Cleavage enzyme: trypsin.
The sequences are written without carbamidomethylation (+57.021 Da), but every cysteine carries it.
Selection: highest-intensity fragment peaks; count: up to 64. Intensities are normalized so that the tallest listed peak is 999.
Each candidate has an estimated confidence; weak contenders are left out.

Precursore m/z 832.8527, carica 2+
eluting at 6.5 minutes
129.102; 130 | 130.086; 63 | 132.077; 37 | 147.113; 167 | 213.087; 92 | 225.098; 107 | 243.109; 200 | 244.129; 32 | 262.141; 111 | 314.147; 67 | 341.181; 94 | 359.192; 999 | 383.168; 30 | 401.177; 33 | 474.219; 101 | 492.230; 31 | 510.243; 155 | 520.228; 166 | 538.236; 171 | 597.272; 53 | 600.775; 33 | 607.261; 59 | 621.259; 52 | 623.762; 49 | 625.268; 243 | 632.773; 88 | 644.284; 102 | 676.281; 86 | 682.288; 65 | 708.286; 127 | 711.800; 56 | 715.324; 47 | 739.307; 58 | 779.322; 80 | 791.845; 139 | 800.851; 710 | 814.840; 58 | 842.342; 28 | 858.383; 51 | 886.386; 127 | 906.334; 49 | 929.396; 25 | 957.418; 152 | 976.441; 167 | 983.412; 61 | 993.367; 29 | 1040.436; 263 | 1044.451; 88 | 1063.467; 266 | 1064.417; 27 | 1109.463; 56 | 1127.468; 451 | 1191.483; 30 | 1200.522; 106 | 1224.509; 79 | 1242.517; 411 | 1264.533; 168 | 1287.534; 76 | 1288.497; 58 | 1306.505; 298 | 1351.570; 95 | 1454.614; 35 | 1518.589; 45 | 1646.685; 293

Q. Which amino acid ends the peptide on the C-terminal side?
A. K (lysine).

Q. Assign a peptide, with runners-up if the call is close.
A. GGQASHSGGFASM(ox)DPDK - very strong, 99%

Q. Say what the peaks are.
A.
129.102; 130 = y1-H2O+ | 130.086; 63 = y1-NH3+ | 132.077; 37 = ? | 147.113; 167 = y1+ | 213.087; 92 = internal-DP | 225.098; 107 = b3-H2O+ | 243.109; 200 = b3+ | 244.129; 32 = y2-H2O+ | 262.141; 111 = y2+ | 314.147; 67 = b4+ | 341.181; 94 = y3-H2O+ | 359.192; 999 = y3+ | 383.168; 30 = b5-H2O+ | 401.177; 33 = b5+ | 474.219; 101 = y4+ | 492.230; 31 = ? | 510.243; 155 = a6+ | 520.228; 166 = b6-H2O+ | 538.236; 171 = b6+ | 597.272; 53 = a7+ | 600.775; 33 = ? | 607.261; 59 = b7-H2O+ | 621.259; 52 = y5+ | 623.762; 49 = y12-H2O++ | 625.268; 243 = b7+ | 632.773; 88 = ? | 644.284; 102 = y6-CH4SO+ | 676.281; 86 = y13++ | 682.288; 65 = b8+ | 708.286; 127 = y6+ | 711.800; 56 = y14++ | 715.324; 47 = y7-CH4SO+ | 739.307; 58 = b9+ | 779.322; 80 = y7+ | 791.845; 139 = ? | 800.851; 710 = precursor-CH4SO++ | 814.840; 58 = ? | 842.342; 28 = ? | 858.383; 51 = a10+ | 886.386; 127 = b10+ | 906.334; 49 = ? | 929.396; 25 = ? | 957.418; 152 = b11+ | 976.441; 167 = y10-CH4SO+ | 983.412; 61 = y9+ | 993.367; 29 = ? | 1040.436; 263 = y10+ | 1044.451; 88 = b12+ | 1063.467; 266 = y11-CH4SO+ | 1064.417; 27 = ? | 1109.463; 56 = y11-H2O+ | 1127.468; 451 = y11+ | 1191.483; 30 = b13+ | 1200.522; 106 = y12-CH4SO+ | 1224.509; 79 = ? | 1242.517; 411 = b14-CH4SO+ | 1264.533; 168 = y12+ | 1287.534; 76 = ? | 1288.497; 58 = b14-H2O+ | 1306.505; 298 = b14+ | 1351.570; 95 = y13+ | 1454.614; 35 = ? | 1518.589; 45 = b16+ | 1646.685; 293 = ?

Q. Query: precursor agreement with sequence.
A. A theoretical m/z of 832.8521 puts the error at +0.7 ppm.

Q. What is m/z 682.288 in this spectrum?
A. That's b8+ at m/z 682.288, in other words the first 8 residues (GGQASHSG), charge 1+.

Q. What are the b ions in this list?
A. b3, b4, b5, b6, b7, b8, b9, b10, b11, b12, b13, b14 and b16.

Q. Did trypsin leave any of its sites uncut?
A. None were missed.